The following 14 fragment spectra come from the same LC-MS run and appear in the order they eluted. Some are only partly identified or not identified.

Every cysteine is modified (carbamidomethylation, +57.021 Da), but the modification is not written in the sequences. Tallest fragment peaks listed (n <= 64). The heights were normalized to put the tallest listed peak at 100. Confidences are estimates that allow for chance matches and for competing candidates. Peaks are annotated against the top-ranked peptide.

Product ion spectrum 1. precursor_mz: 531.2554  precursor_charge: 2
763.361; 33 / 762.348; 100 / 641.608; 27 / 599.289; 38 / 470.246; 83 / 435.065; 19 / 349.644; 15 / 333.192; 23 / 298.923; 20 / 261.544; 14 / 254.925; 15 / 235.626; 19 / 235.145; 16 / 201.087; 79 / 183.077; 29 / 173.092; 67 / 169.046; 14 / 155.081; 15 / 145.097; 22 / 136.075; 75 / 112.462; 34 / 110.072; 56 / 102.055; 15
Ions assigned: 333.192 [y3], 470.246 [y4], 235.626 [y4 2+], 599.289 [y5], 762.348 [y6], 201.087 [b2], 183.077 [b2-H2O], 102.055 [a1], 173.092 [a2], 110.072 [H immonium], 136.075 [Y immonium]
Best candidate: EAVYEHASR (confidence 99%)

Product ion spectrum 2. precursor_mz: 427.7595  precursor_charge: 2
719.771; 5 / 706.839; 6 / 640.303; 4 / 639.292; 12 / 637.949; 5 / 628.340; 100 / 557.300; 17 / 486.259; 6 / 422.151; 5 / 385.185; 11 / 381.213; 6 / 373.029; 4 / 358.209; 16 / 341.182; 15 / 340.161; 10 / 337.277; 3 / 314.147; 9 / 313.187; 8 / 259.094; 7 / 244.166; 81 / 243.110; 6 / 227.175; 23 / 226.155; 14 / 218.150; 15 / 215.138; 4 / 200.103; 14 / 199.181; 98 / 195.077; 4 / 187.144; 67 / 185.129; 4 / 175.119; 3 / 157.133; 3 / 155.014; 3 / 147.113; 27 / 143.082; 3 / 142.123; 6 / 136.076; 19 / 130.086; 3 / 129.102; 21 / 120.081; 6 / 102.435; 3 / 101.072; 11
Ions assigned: 147.113 [y1], 244.166 [y2], 358.209 [y3], 486.259 [y5], 557.300 [y6], 628.340 [y7], 227.175 [b2], 129.102 [y1-H2O], 130.086 [y1-NH3], 226.155 [y2-H2O], 341.182 [y3-NH3], 199.181 [a2], 143.082 [int(AA)], 157.133 [int(IA-CO)], 185.129 [int(IA)], 200.103 [int(AAG)], 243.110 [int(GAN)], 313.187 [int(IAAG)], 314.147 [int(AGAN)], 340.161 [int(GANP)]
Best candidate: LIAAGANPK (confidence 99%)

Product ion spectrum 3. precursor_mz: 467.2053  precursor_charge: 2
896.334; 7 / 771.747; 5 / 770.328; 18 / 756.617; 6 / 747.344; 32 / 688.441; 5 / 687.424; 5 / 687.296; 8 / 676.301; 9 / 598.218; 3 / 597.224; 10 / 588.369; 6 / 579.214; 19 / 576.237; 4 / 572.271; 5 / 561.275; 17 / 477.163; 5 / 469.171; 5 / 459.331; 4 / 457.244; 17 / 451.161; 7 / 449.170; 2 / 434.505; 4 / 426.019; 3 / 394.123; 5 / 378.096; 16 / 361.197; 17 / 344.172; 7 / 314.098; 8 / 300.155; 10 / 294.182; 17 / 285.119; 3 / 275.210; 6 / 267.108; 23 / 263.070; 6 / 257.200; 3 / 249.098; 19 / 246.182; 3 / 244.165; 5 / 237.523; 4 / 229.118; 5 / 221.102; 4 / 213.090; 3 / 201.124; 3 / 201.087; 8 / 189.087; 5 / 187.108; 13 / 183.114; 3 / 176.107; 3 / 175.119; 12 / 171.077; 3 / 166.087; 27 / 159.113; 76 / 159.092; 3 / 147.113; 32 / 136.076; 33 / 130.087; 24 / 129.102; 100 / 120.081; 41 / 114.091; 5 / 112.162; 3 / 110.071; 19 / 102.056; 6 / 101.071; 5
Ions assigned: 147.113 [y1], 294.182 [y2], 457.244 [y3], 572.271 [y4], 687.296 [y5], 477.163 [b4], 129.102 [y1-H2O], 130.087 [y1-NH3], 183.114 [b2-CH4SO], 449.170 [a4], 378.096 [int(M(ox)DD)], 394.123 [int(DDY)], 120.081 [F immonium], 136.076 [Y immonium]
Best candidate: VM(ox)DDYFK (confidence 99%)

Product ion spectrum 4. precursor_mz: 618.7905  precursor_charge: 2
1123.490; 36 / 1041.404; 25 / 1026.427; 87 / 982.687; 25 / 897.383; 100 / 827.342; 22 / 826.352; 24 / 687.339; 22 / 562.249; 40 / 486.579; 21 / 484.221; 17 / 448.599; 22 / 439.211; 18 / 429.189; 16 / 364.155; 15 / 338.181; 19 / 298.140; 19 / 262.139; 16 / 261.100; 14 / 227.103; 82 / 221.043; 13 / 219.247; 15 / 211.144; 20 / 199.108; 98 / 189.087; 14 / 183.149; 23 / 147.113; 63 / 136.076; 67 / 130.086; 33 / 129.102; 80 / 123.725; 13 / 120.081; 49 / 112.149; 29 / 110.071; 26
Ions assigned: 147.113 [y1], 262.139 [y2], 826.352 [y7], 897.383 [y8], 1026.427 [y9], 1123.490 [y10], 562.249 [y10 2+], 211.144 [b2], 129.102 [y1-H2O], 130.086 [y1-NH3], 183.149 [a2], 199.108 [int(PE-CO)], 227.103 [int(PE)], 298.140 [int(PEA)], 120.081 [F immonium]
Best candidate: LPEANSSEFDK (confidence 99%)

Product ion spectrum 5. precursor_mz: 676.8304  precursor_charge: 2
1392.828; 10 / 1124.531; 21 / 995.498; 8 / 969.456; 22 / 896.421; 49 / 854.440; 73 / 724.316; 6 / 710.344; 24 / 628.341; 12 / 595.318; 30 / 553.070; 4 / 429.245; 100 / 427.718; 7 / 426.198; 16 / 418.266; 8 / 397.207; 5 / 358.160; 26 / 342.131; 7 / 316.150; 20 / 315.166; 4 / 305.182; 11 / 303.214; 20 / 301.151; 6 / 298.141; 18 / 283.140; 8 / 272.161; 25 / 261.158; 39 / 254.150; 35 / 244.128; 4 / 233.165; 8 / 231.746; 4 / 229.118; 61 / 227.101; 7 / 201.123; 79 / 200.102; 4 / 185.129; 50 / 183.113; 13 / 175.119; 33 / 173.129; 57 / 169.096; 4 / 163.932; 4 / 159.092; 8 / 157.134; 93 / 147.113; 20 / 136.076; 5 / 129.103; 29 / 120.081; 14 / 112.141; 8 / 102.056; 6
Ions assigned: 175.119 [y1], 303.214 [y2], 595.318 [y4], 710.344 [y5], 896.421 [y6], 995.498 [y7], 1124.531 [y8], 229.118 [b2], 358.160 [b3], 201.123 [a2], 102.056 [E immonium], 136.076 [Y immonium], 159.092 [W immonium]
Best candidate: VEEVWDYEKR (confidence 99%)
Looks chimeric with: ALSIDPEAQPANK/2 at m/z 677.36, with 147.113 [y1], 185.129 [b2], 261.158 [y2], 272.161 [b3], 429.245 [y4], 628.341 [y6], 854.440 [y8], 969.456 [y9]

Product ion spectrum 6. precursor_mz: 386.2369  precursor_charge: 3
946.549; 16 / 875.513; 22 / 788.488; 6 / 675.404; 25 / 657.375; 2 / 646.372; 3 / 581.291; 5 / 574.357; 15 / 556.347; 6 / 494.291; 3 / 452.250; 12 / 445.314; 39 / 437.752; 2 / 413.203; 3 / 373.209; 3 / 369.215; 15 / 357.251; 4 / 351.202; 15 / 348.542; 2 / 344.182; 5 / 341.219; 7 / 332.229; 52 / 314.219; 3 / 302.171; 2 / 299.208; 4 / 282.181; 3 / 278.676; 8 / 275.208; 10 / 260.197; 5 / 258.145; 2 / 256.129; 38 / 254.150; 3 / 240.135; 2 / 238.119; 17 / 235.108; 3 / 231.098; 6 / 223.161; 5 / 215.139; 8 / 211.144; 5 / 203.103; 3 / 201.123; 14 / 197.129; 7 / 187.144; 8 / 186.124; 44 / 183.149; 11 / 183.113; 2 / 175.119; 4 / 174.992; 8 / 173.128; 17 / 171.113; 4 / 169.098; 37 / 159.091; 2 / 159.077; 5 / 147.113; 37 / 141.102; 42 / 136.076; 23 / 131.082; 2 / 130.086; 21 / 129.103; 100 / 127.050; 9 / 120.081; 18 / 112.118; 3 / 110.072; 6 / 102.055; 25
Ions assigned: 147.113 [y1], 275.208 [y2], 332.229 [y3], 445.314 [y4], 223.161 [y4 2+], 574.357 [y5], 675.404 [y6], 788.488 [y7], 875.513 [y8], 946.549 [y9], 348.542 [y10 3+], 211.144 [b2], 282.181 [b3], 369.215 [b4], 129.103 [y1-H2O], 130.086 [y1-NH3], 314.219 [y3-H2O], 556.347 [y5-H2O], 278.676 [y5-H2O 2+], 351.202 [b4-H2O], 183.149 [a2], 341.219 [a4], 238.119 [int(PAS-H2O)], 256.129 [int(PAS)], 299.208 [int(IGK)], 302.171 [int(SLT)], 344.182 [int(LTE)], 373.209 [int(ASLT)], 102.055 [E immonium]
Best candidate: LPASLTEIGKK (confidence 99%)

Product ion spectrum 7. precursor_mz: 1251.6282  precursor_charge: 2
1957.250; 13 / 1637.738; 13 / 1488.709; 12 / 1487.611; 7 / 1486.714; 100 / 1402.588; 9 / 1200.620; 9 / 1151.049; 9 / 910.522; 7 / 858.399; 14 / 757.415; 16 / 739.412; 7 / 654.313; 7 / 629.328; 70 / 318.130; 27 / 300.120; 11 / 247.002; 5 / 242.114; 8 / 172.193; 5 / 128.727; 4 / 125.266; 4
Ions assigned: 629.328 [y6], 757.415 [y7], 1486.714 [y14], 318.130 [b3], 739.412 [y7-H2O], 300.120 [b3-H2O]
Best candidate: TTDITGTVNLPEGTDMVKPGDNVK (confidence 60%)

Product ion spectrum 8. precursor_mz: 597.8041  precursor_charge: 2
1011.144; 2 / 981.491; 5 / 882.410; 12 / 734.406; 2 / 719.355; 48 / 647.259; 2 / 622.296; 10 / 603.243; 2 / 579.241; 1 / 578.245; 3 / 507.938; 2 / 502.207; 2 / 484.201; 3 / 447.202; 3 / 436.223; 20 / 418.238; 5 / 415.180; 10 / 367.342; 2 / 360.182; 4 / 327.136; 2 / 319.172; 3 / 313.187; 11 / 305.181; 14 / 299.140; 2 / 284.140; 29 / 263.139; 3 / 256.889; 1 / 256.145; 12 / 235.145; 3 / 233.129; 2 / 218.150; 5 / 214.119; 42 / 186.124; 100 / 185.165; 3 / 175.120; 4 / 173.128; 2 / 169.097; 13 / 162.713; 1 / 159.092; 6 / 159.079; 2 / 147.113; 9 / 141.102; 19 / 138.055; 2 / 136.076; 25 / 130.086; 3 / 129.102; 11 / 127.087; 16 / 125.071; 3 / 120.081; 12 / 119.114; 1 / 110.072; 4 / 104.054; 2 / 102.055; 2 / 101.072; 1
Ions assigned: 147.113 [y1], 218.150 [y2], 305.181 [y3], 436.223 [y4], 622.296 [y5], 719.355 [y6], 360.182 [y6 2+], 882.410 [y7], 981.491 [y8], 214.119 [b2], 313.187 [b3], 129.102 [y1-H2O], 130.086 [y1-NH3], 186.124 [a2], 235.145 [int(VY-CO)], 256.145 [int(PW-CO)], 263.139 [int(VY)], 284.140 [int(PW)], 415.180 [int(PWM)], 447.202 [int(YPW)], 578.245 [int(YPWM)], 104.054 [M immonium], 136.076 [Y immonium], 159.092 [W immonium]
Best candidate: NVVYPWMSAK (confidence 99%)

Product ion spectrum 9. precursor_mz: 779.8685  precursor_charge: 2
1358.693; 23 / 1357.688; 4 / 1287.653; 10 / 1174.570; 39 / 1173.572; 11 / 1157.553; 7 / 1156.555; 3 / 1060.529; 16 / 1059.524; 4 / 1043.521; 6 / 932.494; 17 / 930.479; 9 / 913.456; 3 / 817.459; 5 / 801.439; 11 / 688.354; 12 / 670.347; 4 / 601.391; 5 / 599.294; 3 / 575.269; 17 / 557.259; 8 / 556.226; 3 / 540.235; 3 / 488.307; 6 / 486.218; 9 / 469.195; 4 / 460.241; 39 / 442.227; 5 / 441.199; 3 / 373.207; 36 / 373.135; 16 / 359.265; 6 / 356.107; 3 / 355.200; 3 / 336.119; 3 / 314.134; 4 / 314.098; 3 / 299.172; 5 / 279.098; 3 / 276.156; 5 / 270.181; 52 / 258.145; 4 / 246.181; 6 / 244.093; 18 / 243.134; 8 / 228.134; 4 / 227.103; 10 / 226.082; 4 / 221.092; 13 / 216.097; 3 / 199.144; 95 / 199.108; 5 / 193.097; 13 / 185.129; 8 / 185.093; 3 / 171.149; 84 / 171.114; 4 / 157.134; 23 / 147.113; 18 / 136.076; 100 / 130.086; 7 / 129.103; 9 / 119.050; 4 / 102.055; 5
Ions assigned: 147.113 [y1], 246.181 [y2], 359.265 [y3], 488.307 [y4], 601.391 [y5], 817.459 [y7], 932.494 [y8], 221.092 [b2], 129.103 [y1-H2O], 130.086 [y1-NH3], 1043.521 [y9-NH3], 193.097 [a2], 336.119 [int(GYD)], 102.055 [E immonium], 136.076 [Y immonium]
Best candidate: YGYDQDSELELVK (confidence 99%)
Looks chimeric with: VVAINEELLDSPEK/2 at m/z 778.42, with 199.144 [b2], 270.181 [b3], 276.156 [y2], 373.207 [y3], 460.241 [y4], 575.269 [y5], 688.354 [y6], 801.439 [y7], 930.479 [y8], 1059.524 [y9], 1357.688 [y12]

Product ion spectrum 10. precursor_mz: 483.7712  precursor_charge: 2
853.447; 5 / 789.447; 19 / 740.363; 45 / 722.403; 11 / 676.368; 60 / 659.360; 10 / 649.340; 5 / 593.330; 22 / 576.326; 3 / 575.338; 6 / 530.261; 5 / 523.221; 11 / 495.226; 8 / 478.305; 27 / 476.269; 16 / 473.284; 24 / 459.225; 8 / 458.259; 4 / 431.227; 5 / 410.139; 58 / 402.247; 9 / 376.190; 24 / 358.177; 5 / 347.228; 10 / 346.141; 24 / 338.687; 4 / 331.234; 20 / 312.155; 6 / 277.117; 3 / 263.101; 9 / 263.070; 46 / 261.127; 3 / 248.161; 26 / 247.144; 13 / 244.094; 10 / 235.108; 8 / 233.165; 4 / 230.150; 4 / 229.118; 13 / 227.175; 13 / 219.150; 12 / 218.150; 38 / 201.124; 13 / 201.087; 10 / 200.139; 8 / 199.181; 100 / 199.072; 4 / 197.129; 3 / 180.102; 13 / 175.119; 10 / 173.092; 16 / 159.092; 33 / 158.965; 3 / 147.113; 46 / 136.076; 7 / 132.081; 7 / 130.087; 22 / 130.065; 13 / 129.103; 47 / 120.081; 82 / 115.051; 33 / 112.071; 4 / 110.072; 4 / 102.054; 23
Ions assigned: 147.113 [y1], 218.150 [y2], 331.234 [y3], 478.305 [y4], 593.330 [y5], 740.363 [y6], 853.447 [y7], 227.175 [b2], 129.103 [y1-H2O], 130.087 [y1-NH3], 200.139 [y2-H2O], 201.124 [y2-NH3], 676.368 [y6-CH4SO], 789.447 [y7-CH4SO], 199.181 [a2], 410.139 [int(M(ox)DF)], 523.221 [int(IM(ox)DF)], 120.081 [F immonium]
Best candidate: LIM(ox)DFLAK (confidence 99%)

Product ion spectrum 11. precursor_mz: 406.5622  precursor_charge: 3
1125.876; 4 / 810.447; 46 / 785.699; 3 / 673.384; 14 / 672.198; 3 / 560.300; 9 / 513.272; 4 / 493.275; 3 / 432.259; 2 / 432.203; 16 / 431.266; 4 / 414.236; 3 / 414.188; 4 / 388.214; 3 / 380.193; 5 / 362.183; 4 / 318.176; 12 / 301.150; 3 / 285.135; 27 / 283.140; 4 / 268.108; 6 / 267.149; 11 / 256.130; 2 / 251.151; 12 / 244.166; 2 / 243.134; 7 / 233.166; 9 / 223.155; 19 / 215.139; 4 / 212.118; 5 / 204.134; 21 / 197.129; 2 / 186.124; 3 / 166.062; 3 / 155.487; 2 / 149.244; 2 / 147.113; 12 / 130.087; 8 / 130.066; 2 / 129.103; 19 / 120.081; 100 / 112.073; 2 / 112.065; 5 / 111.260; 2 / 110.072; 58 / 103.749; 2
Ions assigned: 147.113 [y1], 204.134 [y2], 318.176 [y3], 431.266 [y4], 560.300 [y5], 673.384 [y6], 810.447 [y7], 129.103 [y1-H2O], 130.087 [y1-NH3], 186.124 [y2-H2O], 301.150 [y3-NH3], 414.236 [y4-NH3], 233.166 [a2], 215.139 [int(IE-CO)], 223.155 [int(HI-CO)], 243.134 [int(IE)], 251.151 [int(HI)], 285.135 [int(FH)], 362.183 [int(HIE-H2O)], 380.193 [int(HIE)], 432.203 [int(FFH)], 493.275 [int(HIEL)], 110.072 [H immonium], 120.081 [F immonium]
Best candidate: IFFHIELNGK (confidence 99%)

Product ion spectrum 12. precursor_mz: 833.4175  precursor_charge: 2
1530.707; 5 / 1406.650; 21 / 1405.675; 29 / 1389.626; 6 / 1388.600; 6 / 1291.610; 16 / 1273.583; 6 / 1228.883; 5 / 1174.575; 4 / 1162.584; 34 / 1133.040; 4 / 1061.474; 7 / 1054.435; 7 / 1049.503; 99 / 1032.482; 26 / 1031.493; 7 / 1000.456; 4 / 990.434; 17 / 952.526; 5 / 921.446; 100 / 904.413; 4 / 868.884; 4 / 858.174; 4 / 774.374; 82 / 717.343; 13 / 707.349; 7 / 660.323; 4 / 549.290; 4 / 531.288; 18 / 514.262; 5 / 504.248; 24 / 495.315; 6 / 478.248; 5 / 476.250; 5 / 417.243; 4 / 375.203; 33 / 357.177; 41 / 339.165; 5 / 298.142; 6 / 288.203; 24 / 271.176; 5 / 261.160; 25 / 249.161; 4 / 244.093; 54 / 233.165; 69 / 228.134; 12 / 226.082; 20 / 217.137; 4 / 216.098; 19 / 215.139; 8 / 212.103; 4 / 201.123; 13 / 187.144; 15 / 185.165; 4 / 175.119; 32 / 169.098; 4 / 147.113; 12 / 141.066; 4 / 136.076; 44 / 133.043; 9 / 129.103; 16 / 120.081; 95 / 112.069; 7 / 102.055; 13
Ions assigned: 175.119 [y1], 288.203 [y2], 417.243 [y3], 531.288 [y4], 660.323 [y5], 717.343 [y6], 774.374 [y7], 921.446 [y8], 1049.503 [y9], 1162.584 [y10], 1291.610 [y11], 1405.675 [y12], 261.160 [b2], 375.203 [b3], 504.248 [b4], 271.176 [y2-NH3], 514.262 [y4-NH3], 904.413 [y8-NH3], 1031.493 [y9-H2O], 1032.482 [y9-NH3], 233.165 [a2], 476.250 [a4], 216.098 [int(NE-CO)], 226.082 [int(NE-H2O)], 228.134 [int(IN)], 244.093 [int(NE)], 339.165 [int(INE-H2O)], 357.177 [int(INE)], 102.055 [E immonium], 120.081 [F immonium]
Best candidate: FINELQFGGENEIR (confidence 99%)

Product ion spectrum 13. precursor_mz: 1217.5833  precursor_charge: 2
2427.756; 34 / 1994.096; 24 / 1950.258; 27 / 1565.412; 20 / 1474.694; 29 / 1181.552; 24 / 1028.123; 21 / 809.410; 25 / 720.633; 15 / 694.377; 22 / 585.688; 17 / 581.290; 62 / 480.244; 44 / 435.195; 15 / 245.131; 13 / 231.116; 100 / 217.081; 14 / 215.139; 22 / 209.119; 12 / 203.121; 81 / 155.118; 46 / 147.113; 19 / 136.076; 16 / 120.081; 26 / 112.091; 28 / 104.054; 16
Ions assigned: 147.113 [y1], 480.244 [y4], 581.290 [y5], 694.377 [y6], 809.410 [y7], 231.116 [b2], 203.121 [a2], 215.139 [int(LT)], 217.081 [int(TD)], 245.131 [int(ML)], 104.054 [M immonium], 120.081 [F immonium], 136.076 [Y immonium]
Best candidate: VMLTDTSGGVYEQMLDITGFEK (confidence 90%)

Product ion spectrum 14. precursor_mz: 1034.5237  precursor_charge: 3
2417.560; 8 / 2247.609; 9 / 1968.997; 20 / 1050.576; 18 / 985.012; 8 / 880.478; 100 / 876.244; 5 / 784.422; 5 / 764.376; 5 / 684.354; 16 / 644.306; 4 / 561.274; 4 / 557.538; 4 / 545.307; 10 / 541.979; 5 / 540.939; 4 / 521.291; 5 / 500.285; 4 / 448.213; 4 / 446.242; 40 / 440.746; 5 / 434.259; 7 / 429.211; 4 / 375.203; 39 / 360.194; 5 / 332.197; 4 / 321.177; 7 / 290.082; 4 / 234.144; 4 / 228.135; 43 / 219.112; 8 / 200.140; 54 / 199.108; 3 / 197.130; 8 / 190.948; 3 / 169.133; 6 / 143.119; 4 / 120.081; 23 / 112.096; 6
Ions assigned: 234.144 [y2], 321.177 [y3], 434.259 [y4], 521.291 [y5], 684.354 [y6], 880.478 [y8], 440.746 [y8 2+], 1050.576 [y10], 228.135 [b2], 375.203 [b3], 446.242 [b4], 545.307 [b5], 429.211 [b4-NH3], 200.140 [a2], 169.133 [int(VP-CO)], 197.130 [int(VP)], 199.108 [int(PT)], 219.112 [int(FA)], 290.082 [int(EC)], 332.197 [int(IFA)], 360.194 [int(PVY)], 120.081 [F immonium]
Best candidate: NIFAVPTSFQTSIECENLGIPVYSLSSK (confidence 90%)

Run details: The sample: organism: Treponema pedis; material: cell pellet. For digestion, trypsin was used. The mass spectrometer used for acquisition was Q Exactive.